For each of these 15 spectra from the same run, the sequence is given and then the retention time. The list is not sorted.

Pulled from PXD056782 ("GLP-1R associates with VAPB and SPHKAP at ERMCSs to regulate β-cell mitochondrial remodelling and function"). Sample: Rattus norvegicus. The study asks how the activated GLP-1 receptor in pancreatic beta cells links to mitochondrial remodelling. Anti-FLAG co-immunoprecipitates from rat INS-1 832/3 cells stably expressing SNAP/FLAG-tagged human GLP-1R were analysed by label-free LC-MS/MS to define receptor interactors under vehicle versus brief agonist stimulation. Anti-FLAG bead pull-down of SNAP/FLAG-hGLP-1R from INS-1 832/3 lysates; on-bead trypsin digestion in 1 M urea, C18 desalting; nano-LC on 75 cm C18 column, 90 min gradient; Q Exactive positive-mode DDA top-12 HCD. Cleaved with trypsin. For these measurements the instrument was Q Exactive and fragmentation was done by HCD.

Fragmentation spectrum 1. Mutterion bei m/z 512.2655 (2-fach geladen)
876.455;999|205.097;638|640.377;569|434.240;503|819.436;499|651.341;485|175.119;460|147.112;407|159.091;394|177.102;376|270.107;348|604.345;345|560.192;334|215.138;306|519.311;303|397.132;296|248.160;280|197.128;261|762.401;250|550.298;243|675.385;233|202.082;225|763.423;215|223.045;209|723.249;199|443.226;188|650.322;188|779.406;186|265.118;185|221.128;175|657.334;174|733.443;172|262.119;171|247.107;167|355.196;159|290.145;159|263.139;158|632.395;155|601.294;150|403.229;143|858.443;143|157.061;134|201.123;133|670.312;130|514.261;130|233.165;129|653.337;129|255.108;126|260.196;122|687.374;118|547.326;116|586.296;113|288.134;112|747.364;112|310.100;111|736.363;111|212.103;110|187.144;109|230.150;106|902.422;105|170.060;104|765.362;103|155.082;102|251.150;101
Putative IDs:
1) FGGSAGLWTK: 99%
Interpreted peaks:
y1	147.112
immonium W	159.091
a2	177.102
internal GGS	202.082
b2	205.097
y2-H2O	230.150
y2	248.160
b3	262.119
y3	434.240
y4	547.326
y5	604.345
y6	675.385
y8	819.436
y9-H2O	858.443
y9	876.455
tR = 66.1 min

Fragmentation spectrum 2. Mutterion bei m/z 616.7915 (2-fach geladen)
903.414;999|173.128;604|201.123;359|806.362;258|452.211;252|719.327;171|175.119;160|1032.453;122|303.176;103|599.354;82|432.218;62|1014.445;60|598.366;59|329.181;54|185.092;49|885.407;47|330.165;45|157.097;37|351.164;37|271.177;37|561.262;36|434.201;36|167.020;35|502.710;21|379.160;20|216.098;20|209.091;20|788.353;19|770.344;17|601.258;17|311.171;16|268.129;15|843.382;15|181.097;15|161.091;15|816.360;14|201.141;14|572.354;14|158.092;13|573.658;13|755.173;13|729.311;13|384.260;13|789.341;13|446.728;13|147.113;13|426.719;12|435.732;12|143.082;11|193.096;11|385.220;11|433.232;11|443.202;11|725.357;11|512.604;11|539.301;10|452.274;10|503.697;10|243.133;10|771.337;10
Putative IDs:
1) SLEPSTGEEQR: 99%
Interpreted peaks:
internal PS-CO	157.097
y1-NH3	158.092
a2	173.128
y1	175.119
internal PS	185.092
b2	201.123
internal LE	243.133
y2	303.176
b3	330.165
y6-H2O^2+	351.164
y3	432.218
y8-H2O^2+	443.202
y8^2+	452.211
y4	561.262
y5-NH3	601.258
y6	719.327
y7-H2O	788.353
y7-NH3	789.341
y7	806.362
y8-H2O	885.407
y8	903.414
y9-H2O	1014.445
y9	1032.453
tR = 40.2 min

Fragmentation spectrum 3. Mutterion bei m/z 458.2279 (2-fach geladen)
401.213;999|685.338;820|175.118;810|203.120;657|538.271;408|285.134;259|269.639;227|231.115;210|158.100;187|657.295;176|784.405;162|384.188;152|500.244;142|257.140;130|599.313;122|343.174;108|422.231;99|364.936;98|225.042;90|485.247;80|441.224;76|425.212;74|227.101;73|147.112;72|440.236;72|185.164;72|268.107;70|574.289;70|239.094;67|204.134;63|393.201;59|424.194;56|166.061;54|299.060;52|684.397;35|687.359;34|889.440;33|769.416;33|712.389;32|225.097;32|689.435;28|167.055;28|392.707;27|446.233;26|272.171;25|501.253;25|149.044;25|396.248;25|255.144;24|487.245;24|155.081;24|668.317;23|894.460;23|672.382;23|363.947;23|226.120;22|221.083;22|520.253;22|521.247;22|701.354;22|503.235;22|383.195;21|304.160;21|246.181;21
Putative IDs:
1) MVFHPER: 99%
Interpreted peaks:
y1	175.118
a2	203.120
internal PE	227.101
b2	231.115
internal FH-CO	257.140
y4^2+	269.639
internal FH	285.134
y2	304.160
y5^2+	343.174
y3-NH3	384.188
y6^2+	392.707
y3	401.213
y4-NH3	521.247
y4	538.271
y5-NH3	668.317
y5	685.338
y6	784.405
tR = 42.5 min

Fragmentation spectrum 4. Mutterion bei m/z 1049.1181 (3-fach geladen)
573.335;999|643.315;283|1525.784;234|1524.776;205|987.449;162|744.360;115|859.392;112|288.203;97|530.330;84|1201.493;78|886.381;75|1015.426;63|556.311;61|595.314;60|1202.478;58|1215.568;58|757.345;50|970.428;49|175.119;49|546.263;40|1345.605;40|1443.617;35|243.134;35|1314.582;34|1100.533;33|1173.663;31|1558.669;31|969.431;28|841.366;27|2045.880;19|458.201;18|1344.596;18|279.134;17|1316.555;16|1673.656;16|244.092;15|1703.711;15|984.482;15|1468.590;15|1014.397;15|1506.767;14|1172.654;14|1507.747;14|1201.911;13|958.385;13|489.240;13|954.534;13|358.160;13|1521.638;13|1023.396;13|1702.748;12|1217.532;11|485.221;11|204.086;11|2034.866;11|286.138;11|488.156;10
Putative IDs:
1) GREDGELEEGELEDDGAEDIQDTPGGQER: 99%
Interpreted peaks:
y1	175.119
internal DGA	244.092
internal LED	358.160
b4	458.201
y9-H2O^2+	485.221
y4	489.240
y5	546.263
y6	643.315
y7	744.360
b7	757.345
y8-H2O	841.366
y8	859.392
b8	886.381
y9-H2O	969.431
y9-NH3	970.428
y9	987.449
b19-H2O^2+	1014.397
b9	1015.426
b19^2+	1023.396
y10	1100.533
b11	1201.493
y11	1215.568
b12	1314.582
y12	1344.596
b13	1443.617
b14	1558.669
b15	1673.656
y16	1702.748
tR = 68.8 min

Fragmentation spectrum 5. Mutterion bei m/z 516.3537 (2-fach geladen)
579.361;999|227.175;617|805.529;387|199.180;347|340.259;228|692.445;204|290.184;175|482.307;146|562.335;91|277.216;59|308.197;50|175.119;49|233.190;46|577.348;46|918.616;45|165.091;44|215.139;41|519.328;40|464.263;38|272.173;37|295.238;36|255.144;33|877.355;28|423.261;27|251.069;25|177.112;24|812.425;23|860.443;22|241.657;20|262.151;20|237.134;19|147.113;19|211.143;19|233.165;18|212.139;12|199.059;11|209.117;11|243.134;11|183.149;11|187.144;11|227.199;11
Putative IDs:
1) ILLLPPLPR: 99%
Interpreted peaks:
y1	175.119
internal LP-CO	183.149
a2	199.180
internal LP	211.143
b2	227.175
y4^2+	241.657
y2-NH3	255.144
y2	272.173
y5^2+	290.184
internal LPP	308.197
b3	340.259
y4	482.307
y5-NH3	562.335
y5	579.361
y6	692.445
y7	805.529
y8	918.616
tR = 94.3 min

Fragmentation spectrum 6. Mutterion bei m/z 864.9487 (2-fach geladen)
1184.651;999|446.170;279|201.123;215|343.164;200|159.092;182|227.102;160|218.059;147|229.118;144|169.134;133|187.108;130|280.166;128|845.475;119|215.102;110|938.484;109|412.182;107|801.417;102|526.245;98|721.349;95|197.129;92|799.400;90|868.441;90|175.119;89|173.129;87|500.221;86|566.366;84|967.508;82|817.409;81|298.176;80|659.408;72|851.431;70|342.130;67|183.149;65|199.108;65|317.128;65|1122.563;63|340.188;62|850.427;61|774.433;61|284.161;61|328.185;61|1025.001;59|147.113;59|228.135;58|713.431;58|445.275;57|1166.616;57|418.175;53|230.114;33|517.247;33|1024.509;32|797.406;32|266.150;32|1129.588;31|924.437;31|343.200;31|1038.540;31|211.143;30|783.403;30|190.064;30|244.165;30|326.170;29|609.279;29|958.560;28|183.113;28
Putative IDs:
1) DLNCVPEIADTLGAVAK: 99%
Interpreted peaks:
y1	147.113
a2	201.123
internal GAV	228.135
b2	229.118
internal NCV	317.128
internal VPE	326.170
internal PEI	340.188
b3	343.164
internal TLGA	343.200
a4	418.175
y5	445.275
b4	446.170
y7	659.408
y8	774.433
y9	845.475
y10	958.560
y12	1184.651
tR = 103.7 min

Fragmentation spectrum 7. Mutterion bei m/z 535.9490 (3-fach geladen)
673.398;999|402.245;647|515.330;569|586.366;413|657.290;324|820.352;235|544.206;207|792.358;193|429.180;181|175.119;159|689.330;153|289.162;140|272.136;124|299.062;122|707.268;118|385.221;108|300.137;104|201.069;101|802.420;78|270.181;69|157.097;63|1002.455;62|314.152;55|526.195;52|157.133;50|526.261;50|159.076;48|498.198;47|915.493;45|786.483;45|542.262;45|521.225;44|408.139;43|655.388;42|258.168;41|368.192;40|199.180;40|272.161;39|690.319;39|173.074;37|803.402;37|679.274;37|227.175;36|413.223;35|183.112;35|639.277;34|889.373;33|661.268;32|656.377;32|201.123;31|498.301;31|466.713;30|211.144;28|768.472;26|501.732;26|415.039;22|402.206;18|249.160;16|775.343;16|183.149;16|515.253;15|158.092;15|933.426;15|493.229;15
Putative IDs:
1) LPCVEDYLSAILNR: 99%
Interpreted peaks:
y1-NH3	158.092
internal SA	159.076
internal PC-CO	173.074
y1	175.119
internal LS-H2O	183.112
a2	183.149
internal IL-CO	199.180
internal PC	201.069
internal LS	201.123
b2	211.144
internal IL	227.175
y4^2+	258.168
y2-NH3	272.136
internal LSA	272.161
y2	289.162
internal PCV	300.137
b3	314.152
y3-NH3	385.221
y3	402.245
internal EDY	408.139
b4	413.223
internal PCVE	429.180
y4-NH3	498.301
y4	515.330
internal EDYL	521.225
b5	542.262
internal PCVED	544.206
y5	586.366
b6-H2O	639.277
y6-H2O	655.388
y6-NH3	656.377
b6	657.290
y6	673.398
internal PCVEDY	707.268
y7-H2O	768.472
y7	786.483
a7	792.358
b7	820.352
b9-H2O	1002.455
tR = 107.7 min

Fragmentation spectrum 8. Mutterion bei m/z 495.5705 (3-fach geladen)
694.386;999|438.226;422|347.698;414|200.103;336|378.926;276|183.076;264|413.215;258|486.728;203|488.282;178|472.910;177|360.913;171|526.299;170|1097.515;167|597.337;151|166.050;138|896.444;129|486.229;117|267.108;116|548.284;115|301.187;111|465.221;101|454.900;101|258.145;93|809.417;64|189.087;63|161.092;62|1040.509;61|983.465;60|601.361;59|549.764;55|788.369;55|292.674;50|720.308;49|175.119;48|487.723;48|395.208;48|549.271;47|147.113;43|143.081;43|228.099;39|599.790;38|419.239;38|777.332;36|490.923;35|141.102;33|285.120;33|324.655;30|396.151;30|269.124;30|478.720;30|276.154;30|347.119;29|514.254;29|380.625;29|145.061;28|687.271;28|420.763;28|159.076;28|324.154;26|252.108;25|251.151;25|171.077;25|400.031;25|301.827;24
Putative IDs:
1) AQSTGGSSDPALHEK: 99%
Interpreted peaks:
internal GS	145.061
y1	147.113
internal TG	159.076
internal ST-CO	161.092
internal ST-H2O	171.077
b2-NH3	183.076
internal ST	189.087
b2	200.103
internal LH	251.151
y2-H2O	258.145
internal HE	267.108
b3-H2O	269.124
y2	276.154
internal GSSD	347.119
y6^2+	347.698
y3-H2O	395.208
y3	413.215
internal PALH	419.239
y4	526.299
internal PALHE	548.284
y11^2+	549.271
y5	597.337
y12^2+	599.790
y6	694.386
y7	809.417
y8	896.444
y9	983.465
y10	1040.509
y11	1097.515
tR = 33.1 min

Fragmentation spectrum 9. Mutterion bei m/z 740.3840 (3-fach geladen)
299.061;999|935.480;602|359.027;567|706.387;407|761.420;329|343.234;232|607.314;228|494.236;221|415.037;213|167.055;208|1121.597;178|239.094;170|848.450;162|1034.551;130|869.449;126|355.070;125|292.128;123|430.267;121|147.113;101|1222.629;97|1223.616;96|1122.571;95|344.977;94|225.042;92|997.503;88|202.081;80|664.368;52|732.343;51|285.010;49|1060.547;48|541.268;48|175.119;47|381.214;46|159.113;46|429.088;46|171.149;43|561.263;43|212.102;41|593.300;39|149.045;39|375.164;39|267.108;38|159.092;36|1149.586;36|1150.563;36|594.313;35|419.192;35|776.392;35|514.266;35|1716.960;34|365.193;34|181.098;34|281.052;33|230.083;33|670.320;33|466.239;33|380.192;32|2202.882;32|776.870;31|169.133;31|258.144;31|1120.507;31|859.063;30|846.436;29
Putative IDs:
1) INHEIVYQTSVSSPSFSPVK: 99%
Interpreted peaks:
y1	147.113
internal HE	267.108
internal YQ	292.128
y3	343.234
b3	365.193
internal HEI	380.192
y7^2+	381.214
internal SPSF	419.192
y4	430.267
a4	466.239
b4	494.236
b9-NH3^2+	541.268
b10^2+	593.300
b5	607.314
y6	664.368
b6	706.387
y7	761.420
y8	848.450
b7	869.449
y9	935.480
b8	997.503
y10	1034.551
y12	1222.629
tR = 68.4 min

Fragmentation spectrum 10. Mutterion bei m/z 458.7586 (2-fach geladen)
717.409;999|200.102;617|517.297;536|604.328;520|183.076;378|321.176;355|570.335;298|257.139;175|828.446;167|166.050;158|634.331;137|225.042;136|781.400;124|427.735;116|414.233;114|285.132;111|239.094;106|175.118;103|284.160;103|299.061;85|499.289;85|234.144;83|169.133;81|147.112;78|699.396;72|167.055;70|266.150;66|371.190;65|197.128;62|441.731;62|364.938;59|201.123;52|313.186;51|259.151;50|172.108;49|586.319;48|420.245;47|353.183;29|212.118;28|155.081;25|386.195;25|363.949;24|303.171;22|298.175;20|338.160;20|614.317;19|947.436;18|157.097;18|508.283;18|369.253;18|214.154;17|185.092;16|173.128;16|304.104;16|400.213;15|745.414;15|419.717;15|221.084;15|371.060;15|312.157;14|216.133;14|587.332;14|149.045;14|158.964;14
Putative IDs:
1) AQLSPVSSK: 99%
Interpreted peaks:
y1	147.112
internal SP-CO	157.097
internal PV-CO	169.133
a2	172.108
internal LS-CO	173.128
b2-NH3	183.076
internal SP	185.092
internal PV	197.128
b2	200.102
internal LS	201.123
y2-H2O	216.133
y2	234.144
y5^2+	259.151
internal SPV-H2O	266.150
internal SPV	284.160
internal LSP	298.175
b3	313.186
y3	321.176
internal SPVS	371.190
b4	400.213
y8-H2O^2+	414.233
y4	420.245
y5-H2O	499.289
y5	517.297
y6-H2O	586.319
y6	604.328
y7-H2O	699.396
y7	717.409
y8-NH3	828.446
tR = 40.7 min

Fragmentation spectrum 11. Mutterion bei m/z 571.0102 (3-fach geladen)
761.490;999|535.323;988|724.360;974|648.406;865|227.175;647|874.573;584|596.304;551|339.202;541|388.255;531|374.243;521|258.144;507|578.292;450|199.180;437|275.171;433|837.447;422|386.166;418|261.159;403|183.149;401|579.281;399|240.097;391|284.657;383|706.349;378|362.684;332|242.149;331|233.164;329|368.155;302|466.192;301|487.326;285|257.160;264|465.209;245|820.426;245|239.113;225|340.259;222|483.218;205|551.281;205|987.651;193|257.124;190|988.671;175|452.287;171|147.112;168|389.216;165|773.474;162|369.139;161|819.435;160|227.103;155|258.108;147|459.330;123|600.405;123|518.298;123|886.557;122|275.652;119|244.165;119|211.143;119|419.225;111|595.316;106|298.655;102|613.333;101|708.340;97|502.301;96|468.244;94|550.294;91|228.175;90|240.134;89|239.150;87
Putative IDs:
1) QQEPIQILLIFLQK: 99%
Interpreted peaks:
y1	147.112
internal PI-CO	183.149
internal IL-CO	199.180
internal PI	211.143
internal EP	227.103
internal IL	227.175
internal IF-CO	233.164
b2-H2O	239.113
b2-NH3	240.097
internal IQ	242.149
b2	257.124
y2-H2O	257.160
internal QE	258.108
y2-NH3	258.144
internal IF	261.159
y2	275.171
internal PIQ	339.202
internal ILL	340.259
b3-H2O	368.155
b3-NH3	369.139
internal LIF	374.243
b3	386.166
y3	388.255
internal FLQ	389.216
internal PIQI	452.287
b4-H2O	465.209
b4-NH3	466.192
internal QEPI	468.244
b4	483.218
internal LLIF	487.326
internal IFLQ	502.301
y4-NH3	518.298
y4	535.323
b5-H2O	578.292
b5-NH3	579.281
b5	596.304
y5	648.406
b6-H2O	706.349
b6	724.360
y6	761.490
b7-H2O	819.435
b7-NH3	820.426
b7	837.447
y7	874.573
y8	987.651
tR = 111.6 min

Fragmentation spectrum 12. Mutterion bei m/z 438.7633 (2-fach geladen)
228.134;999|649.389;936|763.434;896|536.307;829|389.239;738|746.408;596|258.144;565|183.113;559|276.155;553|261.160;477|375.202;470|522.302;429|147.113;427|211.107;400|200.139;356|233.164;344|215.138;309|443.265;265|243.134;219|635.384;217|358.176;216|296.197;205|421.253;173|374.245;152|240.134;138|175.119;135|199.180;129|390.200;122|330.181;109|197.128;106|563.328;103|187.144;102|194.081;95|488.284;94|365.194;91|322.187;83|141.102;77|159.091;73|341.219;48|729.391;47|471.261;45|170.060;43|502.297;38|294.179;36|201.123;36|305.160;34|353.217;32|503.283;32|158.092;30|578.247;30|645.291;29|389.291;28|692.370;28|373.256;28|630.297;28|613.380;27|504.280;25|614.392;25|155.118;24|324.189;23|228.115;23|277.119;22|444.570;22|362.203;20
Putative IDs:
1) LNLFLEK: 99%
Interpreted peaks:
y1	147.113
a2	200.139
b2-NH3	211.107
internal LE-CO	215.138
b2	228.134
internal LF-CO	233.164
internal LE	243.134
y2-H2O	258.144
internal LF	261.160
y2	276.155
b3-NH3	324.189
b3	341.219
internal LFL	374.245
internal NLF	375.202
y3	389.239
internal FLE	390.200
b4-NH3	471.261
b4	488.284
internal LFLE	503.283
y4	536.307
y5	649.389
y6-NH3	746.408
y6	763.434
tR = 77.3 min

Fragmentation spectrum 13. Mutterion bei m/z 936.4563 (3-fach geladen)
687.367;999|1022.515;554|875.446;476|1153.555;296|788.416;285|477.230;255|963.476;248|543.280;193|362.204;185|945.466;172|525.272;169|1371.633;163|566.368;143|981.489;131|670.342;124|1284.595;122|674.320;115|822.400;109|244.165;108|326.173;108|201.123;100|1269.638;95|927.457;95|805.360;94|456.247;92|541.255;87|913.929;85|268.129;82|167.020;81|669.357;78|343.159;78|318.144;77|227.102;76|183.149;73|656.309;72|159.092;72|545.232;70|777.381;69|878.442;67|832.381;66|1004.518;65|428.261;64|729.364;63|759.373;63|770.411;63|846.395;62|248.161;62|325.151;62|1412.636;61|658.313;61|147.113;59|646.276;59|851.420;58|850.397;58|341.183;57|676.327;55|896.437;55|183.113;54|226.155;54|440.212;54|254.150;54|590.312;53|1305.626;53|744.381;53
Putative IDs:
1) ISASSTFTSVPSTGLSMMFSTPIDNTK: 99%
Interpreted peaks:
y1	147.113
b2-H2O	183.113
b2	201.123
a3	244.165
y2	248.161
b3-H2O	254.150
internal PID	326.173
b4-H2O	341.183
internal IDN	343.159
y3	362.204
internal PIDN	440.212
internal PSTGL	456.247
y4	477.230
internal PSTGLS	543.280
y5	590.312
y6-H2O	669.357
y6-NH3	670.342
b7-H2O	676.327
y6	687.367
y7-H2O	770.411
b8-H2O	777.381
y7	788.416
y8	875.446
y17^2+	913.929
y18^2+	963.476
b10	981.489
y9	1022.515
y10	1153.555
y11	1284.595
b14-H2O	1305.626
y12	1371.633
tR = 101.2 min

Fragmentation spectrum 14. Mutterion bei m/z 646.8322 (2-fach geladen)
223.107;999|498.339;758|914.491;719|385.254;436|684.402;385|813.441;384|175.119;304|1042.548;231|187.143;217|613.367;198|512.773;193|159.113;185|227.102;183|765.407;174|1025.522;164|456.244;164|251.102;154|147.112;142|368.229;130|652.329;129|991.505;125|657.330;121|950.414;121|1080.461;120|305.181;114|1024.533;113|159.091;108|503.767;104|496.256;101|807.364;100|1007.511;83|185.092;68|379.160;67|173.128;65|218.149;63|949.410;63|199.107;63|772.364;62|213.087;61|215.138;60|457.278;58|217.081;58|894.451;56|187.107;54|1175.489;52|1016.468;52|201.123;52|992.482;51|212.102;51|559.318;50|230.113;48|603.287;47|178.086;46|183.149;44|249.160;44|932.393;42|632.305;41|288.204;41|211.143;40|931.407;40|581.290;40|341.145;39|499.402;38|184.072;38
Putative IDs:
1) SYQTEADLPIR: 90%
Interpreted peaks:
y1	175.119
internal LP-CO	183.149
internal LP	211.143
internal QT-H2O	212.102
a2	223.107
internal QT	230.113
b2	251.102
y2	288.204
y3-NH3	368.229
b3	379.160
y3	385.254
y4	498.339
y9-H2O^2+	512.773
y5	613.367
y6	684.402
y7	813.441
y8	914.491
y9-H2O	1024.533
y9-NH3	1025.522
y9	1042.548
tR = 64.4 min

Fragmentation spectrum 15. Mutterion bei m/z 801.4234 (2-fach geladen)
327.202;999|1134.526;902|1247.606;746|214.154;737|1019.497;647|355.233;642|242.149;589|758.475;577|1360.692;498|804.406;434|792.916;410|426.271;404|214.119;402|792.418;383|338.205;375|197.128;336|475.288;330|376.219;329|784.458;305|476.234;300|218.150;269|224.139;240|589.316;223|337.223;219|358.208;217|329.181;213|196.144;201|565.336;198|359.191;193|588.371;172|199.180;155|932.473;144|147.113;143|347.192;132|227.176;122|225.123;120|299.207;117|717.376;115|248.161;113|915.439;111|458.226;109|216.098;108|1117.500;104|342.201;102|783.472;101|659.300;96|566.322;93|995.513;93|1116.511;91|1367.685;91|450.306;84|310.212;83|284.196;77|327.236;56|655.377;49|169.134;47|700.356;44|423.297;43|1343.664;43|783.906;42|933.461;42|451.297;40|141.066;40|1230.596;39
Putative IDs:
1) QLLLDSQSQLEEAK: 99%
Interpreted peaks:
y1	147.113
internal LL-CO	199.180
a2	214.154
internal SQ	216.098
y2	218.150
b2-H2O	224.139
b2-NH3	225.123
internal LL	227.176
b2	242.149
a3	327.236
y3-H2O	329.181
b3-H2O	337.223
b3-NH3	338.205
internal LLD	342.201
y3	347.192
b3	355.233
b4-H2O	450.306
y4-H2O	458.226
y4	476.234
b5-H2O	565.336
b5-NH3	566.322
y5	589.316
y6-NH3	700.356
y6	717.376
parent-H2O^2+	792.418
parent-H2O^2+ iso1	792.916
y7	804.406
y8-NH3	915.439
y8	932.473
b9-H2O	995.513
y9	1019.497
y10-H2O	1116.511
y10-NH3	1117.500
y10	1134.526
y11	1247.606
y12-NH3	1343.664
y12	1360.692
tR = 71.6 min